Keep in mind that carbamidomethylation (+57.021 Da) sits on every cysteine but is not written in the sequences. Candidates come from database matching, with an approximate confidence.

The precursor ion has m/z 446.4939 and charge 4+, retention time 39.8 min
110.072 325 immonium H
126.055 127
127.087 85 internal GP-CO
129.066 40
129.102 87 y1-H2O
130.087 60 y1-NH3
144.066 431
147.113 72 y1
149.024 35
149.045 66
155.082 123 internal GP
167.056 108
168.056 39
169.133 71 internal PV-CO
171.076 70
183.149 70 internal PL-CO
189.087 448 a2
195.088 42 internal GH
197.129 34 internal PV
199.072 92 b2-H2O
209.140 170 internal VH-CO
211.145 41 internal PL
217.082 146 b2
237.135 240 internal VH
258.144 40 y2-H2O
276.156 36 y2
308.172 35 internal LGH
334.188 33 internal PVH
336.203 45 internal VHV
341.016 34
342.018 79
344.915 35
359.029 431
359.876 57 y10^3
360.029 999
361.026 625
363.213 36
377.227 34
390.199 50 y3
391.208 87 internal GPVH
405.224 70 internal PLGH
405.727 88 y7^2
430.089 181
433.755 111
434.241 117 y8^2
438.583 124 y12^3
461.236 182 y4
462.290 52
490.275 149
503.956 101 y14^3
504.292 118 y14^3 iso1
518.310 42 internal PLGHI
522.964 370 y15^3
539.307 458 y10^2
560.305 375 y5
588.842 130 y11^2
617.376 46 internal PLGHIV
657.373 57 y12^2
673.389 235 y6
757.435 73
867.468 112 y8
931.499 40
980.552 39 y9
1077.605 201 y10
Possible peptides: {"DTGPVHVPLGHIVANEK": 0.99}
Modified residues: none | Formula: C79H127N23O24 | Calculated mass: 1781.9424 Da | Precursor mass error: +2.3 ppm | Explained intensity: 59% | Organism: Homo sapiens | Neutral mass: 1781.946 Da | Order taken from the database: D1-T2, P4-V5

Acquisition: The sample comes from Homo sapiens. Tandem mass spectra were obtained by HCD.